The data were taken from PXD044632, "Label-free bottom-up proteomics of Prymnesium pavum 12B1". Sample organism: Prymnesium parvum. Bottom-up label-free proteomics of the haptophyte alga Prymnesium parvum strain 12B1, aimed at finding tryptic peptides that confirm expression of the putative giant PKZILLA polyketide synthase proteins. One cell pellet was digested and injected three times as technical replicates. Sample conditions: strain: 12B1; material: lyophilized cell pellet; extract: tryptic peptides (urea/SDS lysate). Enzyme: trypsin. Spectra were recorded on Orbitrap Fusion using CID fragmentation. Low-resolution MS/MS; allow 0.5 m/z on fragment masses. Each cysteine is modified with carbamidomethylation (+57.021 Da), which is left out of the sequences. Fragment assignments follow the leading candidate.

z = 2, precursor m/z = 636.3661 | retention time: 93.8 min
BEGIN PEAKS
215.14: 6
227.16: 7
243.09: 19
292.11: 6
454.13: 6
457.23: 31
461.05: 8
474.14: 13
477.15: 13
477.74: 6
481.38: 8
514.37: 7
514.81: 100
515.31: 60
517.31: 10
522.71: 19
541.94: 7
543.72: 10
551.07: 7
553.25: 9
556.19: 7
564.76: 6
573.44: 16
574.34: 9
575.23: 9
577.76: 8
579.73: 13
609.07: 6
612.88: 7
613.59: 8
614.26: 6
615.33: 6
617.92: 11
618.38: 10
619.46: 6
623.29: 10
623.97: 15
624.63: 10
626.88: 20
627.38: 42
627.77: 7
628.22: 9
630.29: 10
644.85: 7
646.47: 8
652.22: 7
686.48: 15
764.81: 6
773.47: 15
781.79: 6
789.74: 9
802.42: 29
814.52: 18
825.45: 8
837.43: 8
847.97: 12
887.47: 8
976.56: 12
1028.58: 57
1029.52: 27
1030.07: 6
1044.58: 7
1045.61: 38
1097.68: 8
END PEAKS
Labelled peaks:
- 1028.58: y10-NH3
- 627.38: prec-H2O²⁺
- 1045.61: y10
- 457.23: y4-NH3
- 1029.52: y10-NH3 13C
- 573.44: y5
- 686.48: y6
- 773.47: y7
- 887.47: y8
- 481.38: b5-H2O
- 1097.68: b11
- 227.16: b2
Sequence: LLSANSLVDLAR (high)
Modified residues: none | Error: -5.4 ppm | Explained intensity: 30% | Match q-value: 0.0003 | Order taken from the database: S3-A4, V8-A11